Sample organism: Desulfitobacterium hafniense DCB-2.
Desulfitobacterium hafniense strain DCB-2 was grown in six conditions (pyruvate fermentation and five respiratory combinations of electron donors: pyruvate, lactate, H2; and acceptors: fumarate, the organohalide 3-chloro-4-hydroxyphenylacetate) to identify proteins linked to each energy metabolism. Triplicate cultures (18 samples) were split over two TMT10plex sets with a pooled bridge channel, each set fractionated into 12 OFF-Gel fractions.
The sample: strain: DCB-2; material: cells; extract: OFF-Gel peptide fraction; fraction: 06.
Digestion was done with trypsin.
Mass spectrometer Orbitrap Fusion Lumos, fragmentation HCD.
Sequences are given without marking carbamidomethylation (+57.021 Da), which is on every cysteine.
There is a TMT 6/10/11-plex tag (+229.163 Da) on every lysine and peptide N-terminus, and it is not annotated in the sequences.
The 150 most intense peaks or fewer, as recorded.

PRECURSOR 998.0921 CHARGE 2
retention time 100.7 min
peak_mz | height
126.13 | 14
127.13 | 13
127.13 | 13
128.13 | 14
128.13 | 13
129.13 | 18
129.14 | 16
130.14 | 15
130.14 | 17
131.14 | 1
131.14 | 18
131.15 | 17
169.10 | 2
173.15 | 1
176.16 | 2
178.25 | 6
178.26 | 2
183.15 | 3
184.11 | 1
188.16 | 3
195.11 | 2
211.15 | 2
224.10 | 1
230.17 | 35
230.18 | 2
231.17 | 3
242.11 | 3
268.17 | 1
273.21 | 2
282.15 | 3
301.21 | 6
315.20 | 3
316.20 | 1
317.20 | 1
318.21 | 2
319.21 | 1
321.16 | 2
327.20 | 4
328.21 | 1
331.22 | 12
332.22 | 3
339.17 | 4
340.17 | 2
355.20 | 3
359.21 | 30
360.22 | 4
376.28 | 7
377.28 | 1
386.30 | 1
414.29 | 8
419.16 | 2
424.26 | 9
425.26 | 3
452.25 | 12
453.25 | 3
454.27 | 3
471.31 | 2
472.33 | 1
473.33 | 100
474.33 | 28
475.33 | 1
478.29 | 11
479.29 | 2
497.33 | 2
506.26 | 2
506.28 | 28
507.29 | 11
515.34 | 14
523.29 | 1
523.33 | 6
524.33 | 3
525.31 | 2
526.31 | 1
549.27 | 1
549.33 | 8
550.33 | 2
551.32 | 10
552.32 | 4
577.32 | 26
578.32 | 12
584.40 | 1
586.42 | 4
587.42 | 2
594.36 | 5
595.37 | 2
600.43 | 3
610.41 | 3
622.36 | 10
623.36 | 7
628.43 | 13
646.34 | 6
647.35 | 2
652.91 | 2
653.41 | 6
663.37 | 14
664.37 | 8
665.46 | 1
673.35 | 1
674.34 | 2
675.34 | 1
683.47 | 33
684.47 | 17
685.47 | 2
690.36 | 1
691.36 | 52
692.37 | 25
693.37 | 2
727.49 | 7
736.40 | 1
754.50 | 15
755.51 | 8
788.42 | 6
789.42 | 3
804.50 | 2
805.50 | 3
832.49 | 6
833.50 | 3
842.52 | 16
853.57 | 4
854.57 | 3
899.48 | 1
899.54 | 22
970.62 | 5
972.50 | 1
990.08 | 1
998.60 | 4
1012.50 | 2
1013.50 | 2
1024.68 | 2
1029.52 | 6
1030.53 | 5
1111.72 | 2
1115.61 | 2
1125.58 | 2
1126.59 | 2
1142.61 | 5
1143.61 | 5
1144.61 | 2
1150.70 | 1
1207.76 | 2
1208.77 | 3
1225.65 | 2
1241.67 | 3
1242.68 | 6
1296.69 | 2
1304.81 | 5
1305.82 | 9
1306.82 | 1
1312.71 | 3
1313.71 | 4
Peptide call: EFANPPSGLVAPLPK
Probability: 0.99
Other possibilities: none close
Formula: C88[13C]8H153N19[15N]2O24 | Monoisotopic mass: 1994.1606 Da | Error: +4.5 ppm | Explained intensity: 76% | Bonds covered: 13 of 14 | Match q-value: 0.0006 | Species: Desulfitobacterium hafniense | Observed mass: 1994.170 Da | Order not shown by the fragments: P6-S7
Marked peaks:
* 126.13 = tag reporter
* 127.13 = tag reporter
* 127.13 = tag reporter
* 128.13 = tag reporter
* 128.13 = tag reporter
* 129.13 = tag reporter
* 129.14 = tag reporter
* 130.14 = tag reporter
* 130.14 = tag reporter
* 131.14 = tag reporter
* 131.14 = tag reporter
* 131.15 = tag reporter
* 169.10 = int(AP)
* 183.15 = int(PL-28)
* 195.11 = int(PP)
* 211.15 = int(PL)
* 224.10 = int(PSG-18)
* 230.17 = tag ion
* 231.17 = tag ion 13C
* 242.11 = int(PSG)
* 268.17 = int(VAP)
* 282.15 = int(PPS)
* 331.22 = a1
* 332.22 = a1 13C
* 339.17 = int(PPSG)
* 340.17 = int(PPSG) 13C
* 355.20 = int(PSGL)
* 359.21 = b1
* 360.22 = b1 13C
* 376.28 = y1
* 377.28 = y1 13C
* 452.25 = int(PPSGL)
* 453.25 = int(PPSGL) 13C
* 454.27 = int(PSGLV)
* 473.33 = y2
* 474.33 = y2 13C
* 475.33 = y2 13C2
* 478.29 = a2
* 479.29 = a2 13C
* 506.28 = b2
* 507.29 = b2 13C
* 525.31 = int(PSGLVA)
* 526.31 = int(PSGLVA) 13C
* 549.33 = a3
* 550.33 = a3 13C
* 551.32 = int(PPSGLV)
* 552.32 = int(PPSGLV) 13C
* 577.32 = b3
* 578.32 = b3 13C
* 586.42 = y3
* 587.42 = y3 13C
* 652.91 = y11^2
* 663.37 = a4
* 664.37 = a4 13C
* 665.46 = y4-18
* 673.35 = b4-18
* 674.34 = b4-17
* 675.34 = b4-17 13C
* 683.47 = y4
* 684.47 = y4 13C
* 685.47 = y4 13C2
* 691.36 = b4
* 692.37 = b4 13C
* 693.37 = b4 13C2
* 754.50 = y5
* 755.51 = y5 13C
* 788.42 = b5
* 789.42 = b5 13C
* 853.57 = y6
* 854.57 = y6 13C
* 972.50 = b7
* 1012.50 = b8-17
* 1013.50 = b8-17 13C
* 1029.52 = b8
* 1030.53 = b8 13C
* 1125.58 = b9-17
* 1126.59 = b9-17 13C
* 1142.61 = b9
* 1143.61 = b9 13C
* 1144.61 = b9 13C2
* 1207.76 = y10
* 1241.67 = b10
* 1304.81 = y11
* 1312.71 = b11
* 1313.71 = b11 13C